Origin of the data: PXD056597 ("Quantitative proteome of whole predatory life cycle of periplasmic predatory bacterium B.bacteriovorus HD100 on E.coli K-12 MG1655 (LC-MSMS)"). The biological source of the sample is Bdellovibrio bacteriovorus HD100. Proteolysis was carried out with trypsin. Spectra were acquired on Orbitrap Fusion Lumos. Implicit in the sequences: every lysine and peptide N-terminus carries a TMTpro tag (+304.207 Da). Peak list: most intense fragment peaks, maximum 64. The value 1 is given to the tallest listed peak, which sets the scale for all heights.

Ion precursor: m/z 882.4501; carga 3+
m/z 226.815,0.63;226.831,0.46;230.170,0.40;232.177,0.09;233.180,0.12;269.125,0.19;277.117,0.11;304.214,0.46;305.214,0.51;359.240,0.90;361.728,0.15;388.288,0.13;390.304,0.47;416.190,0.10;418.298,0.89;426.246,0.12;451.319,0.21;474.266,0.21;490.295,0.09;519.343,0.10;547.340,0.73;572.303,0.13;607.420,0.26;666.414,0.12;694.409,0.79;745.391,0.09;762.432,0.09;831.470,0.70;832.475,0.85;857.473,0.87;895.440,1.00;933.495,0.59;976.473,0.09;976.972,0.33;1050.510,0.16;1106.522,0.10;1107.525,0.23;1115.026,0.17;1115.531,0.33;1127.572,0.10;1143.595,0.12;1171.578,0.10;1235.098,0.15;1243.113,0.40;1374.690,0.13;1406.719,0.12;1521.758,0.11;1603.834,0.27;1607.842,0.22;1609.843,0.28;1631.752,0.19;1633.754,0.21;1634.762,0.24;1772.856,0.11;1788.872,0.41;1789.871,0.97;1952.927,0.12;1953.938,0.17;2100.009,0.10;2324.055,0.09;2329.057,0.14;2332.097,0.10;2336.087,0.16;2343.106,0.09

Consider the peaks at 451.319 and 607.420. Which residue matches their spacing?
The gap equals 156.101 and corresponds to arginine (R), which has a residue mass of 156.101.

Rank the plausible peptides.
* IEFYPGNFTEYEEDRK: very high

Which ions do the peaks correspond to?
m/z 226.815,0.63 n/a;226.831,0.46 n/a;230.170,0.40 n/a;232.177,0.09 n/a;233.180,0.12 n/a;269.125,0.19 PGN internal;277.117,0.11 n/a;304.214,0.46 y(2)++;305.214,0.51 tag ion;359.240,0.90 n/a;361.728,0.15 y(3)++;388.288,0.13 n/a;390.304,0.47 a(1)+;416.190,0.10 PGNF internal;418.298,0.89 b(1)+;426.246,0.12 y(4)++;451.319,0.21 y(1)+;474.266,0.21 n/a;490.295,0.09 n/a;519.343,0.10 a(2)+;547.340,0.73 b(2)+;572.303,0.13 y(6)++;607.420,0.26 y(2)+;666.414,0.12 a(3)+;694.409,0.79 b(3)+;745.391,0.09 n/a;762.432,0.09 n/a;831.470,0.70 n/a;832.475,0.85 n/a;857.473,0.87 b(4)+;895.440,1.00 n/a;933.495,0.59 n/a;976.473,0.09 y(13)++;976.972,0.33 n/a;1050.510,0.16 n/a;1106.522,0.10 n/a;1107.525,0.23 n/a;1115.026,0.17 n/a;1115.531,0.33 n/a;1127.572,0.10 n/a;1143.595,0.12 y(6)+;1171.578,0.10 n/a;1235.098,0.15 n/a;1243.113,0.40 n/a;1374.690,0.13 n/a;1406.719,0.12 n/a;1521.758,0.11 n/a;1603.834,0.27 n/a;1607.842,0.22 n/a;1609.843,0.28 n/a;1631.752,0.19 n/a;1633.754,0.21 n/a;1634.762,0.24 n/a;1772.856,0.11 n/a;1788.872,0.41 y(12)+;1789.871,0.97 n/a;1952.927,0.12 n/a;1953.938,0.17 n/a;2100.009,0.10 n/a;2324.055,0.09 n/a;2329.057,0.14 n/a;2332.097,0.10 n/a;2336.087,0.16 n/a;2343.106,0.09 n/a

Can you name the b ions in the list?
b1, b2, b3 and b4.

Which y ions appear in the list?
y1, y2, y3, y4, y6, y12 and y13.